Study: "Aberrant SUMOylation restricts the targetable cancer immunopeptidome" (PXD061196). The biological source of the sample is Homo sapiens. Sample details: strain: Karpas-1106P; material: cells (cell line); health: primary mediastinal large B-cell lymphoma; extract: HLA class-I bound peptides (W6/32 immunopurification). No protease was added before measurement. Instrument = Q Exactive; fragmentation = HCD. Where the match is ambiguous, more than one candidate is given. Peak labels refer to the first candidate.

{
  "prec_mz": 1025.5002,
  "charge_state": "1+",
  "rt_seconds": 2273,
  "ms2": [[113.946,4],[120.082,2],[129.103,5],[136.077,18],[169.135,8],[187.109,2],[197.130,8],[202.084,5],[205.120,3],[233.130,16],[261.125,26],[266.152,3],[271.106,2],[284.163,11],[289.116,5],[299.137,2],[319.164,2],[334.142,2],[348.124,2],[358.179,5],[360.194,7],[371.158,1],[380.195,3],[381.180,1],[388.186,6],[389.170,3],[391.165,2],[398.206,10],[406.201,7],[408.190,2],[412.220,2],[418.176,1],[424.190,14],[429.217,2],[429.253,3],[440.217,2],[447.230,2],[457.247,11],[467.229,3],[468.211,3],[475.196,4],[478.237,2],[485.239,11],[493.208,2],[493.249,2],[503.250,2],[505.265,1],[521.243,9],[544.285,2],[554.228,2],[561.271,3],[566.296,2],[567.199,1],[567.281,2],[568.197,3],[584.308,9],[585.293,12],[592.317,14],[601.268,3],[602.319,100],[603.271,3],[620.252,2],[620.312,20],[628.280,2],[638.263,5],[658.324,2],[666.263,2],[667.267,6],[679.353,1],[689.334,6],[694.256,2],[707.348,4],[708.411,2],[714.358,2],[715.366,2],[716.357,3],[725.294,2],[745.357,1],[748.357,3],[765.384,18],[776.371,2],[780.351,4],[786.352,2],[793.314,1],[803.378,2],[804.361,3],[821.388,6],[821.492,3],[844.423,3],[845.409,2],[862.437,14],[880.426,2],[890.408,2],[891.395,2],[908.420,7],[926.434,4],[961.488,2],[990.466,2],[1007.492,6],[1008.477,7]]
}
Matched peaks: 205.120 y2; 319.164 y3; 406.201 y4; 505.265 y5; 602.319 y6; 765.384 y7; 862.437 y8; 261.125 b2; 424.190 b3; 521.243 b4; 620.312 b5; 707.348 b6; 821.388 b7; 908.420 b8; 187.109 y2-H2O; 388.186 y4-H2O; 389.170 y4-NH3; 584.308 y6-H2O; 585.293 y6-NH3; 748.357 y7-NH3; 844.423 y8-H2O; 845.409 y8-NH3; 689.334 b6-H2O; 803.378 b7-H2O; 804.361 b7-NH3; 890.408 b8-H2O; 891.395 b8-NH3; 233.130 a2; 493.249 a4; 592.317 a5; 679.353 a6; 880.426 a8; 1007.492 precursor-H2O; 1008.477 precursor-NH3; 169.135 PV-CO internal; 197.130 PV internal; 202.084 SN internal; 266.152 PVS-H2O internal; 271.106 SNS-H2O internal; 284.163 PVS internal; 289.116 SNS internal; 358.179 PYP internal; 360.194 YPV internal; 398.206 PVSN internal; 447.230 YPVS internal; 457.247 PYPV internal; 485.239 PVSNS internal; 658.324 PYPVSN internal; 136.077 imm Y
Best hit: YPYPVSNSV (confidence 99%)
Theoretical neutral mass: 1024.4866 Da | Backbone bonds with an ion: 8 of 8 | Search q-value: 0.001 | Source protein: Ataxin-2-like protein (ATXN2L, Q8WWM7) | Residues: 729-737 | Neutral mass: 1024.493 Da